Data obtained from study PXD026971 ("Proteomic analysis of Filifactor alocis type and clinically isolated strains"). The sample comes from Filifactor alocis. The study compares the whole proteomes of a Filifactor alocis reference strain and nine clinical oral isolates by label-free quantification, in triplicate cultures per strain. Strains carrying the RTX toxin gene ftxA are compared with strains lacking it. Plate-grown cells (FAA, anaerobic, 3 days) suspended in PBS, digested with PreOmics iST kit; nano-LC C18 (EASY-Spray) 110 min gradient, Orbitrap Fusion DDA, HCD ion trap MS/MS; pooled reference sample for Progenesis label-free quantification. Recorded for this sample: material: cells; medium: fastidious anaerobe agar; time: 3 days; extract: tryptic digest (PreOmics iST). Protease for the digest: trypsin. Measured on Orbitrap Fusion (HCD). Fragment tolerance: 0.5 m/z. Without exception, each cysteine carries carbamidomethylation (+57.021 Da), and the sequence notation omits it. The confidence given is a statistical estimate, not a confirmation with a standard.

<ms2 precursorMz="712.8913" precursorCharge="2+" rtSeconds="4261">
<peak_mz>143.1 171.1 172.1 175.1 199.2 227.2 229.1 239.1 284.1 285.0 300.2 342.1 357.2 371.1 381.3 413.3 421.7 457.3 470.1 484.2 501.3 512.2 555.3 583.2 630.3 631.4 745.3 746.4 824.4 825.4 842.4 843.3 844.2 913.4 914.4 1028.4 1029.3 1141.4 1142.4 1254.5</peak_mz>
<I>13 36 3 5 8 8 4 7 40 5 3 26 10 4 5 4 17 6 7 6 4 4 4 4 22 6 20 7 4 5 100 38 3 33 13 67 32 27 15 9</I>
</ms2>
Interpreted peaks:
y(1)+ 175.1
y(4)+ 501.3
y(5)+ 630.3
y(6)+ 745.3
y(7)+ 842.4
y(7)++ 421.7
y(8)+ 913.4
y(8)++ 457.3
y(9)+ 1028.4
y(10)+ 1141.4
y(11)+ 1254.5
b(2)+ 171.1
b(3)+ 284.1
b(5)+ 512.2
b(6)+ 583.2
y(7)-H2O+ 824.4
y(7)-NH3+ 825.4
a(2)+ 143.1
a(6)+ 555.3
y(5)+ isotope 631.4
y(6)+ isotope 746.4
y(7)+ isotope 843.3
y(8)+ isotope 914.4
y(9)+ isotope 1029.3
y(10)+ isotope 1142.4
Best candidate: AVLLDAPDENVIR, probability 0.99
Mods: none | Chemical formula: C62H105N17O21 | Calculated mass: 1423.7671 Da | Precursor mass error: +0.7 ppm | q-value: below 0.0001 | Species: Filifactor alocis | Neutral mass: 1423.768 Da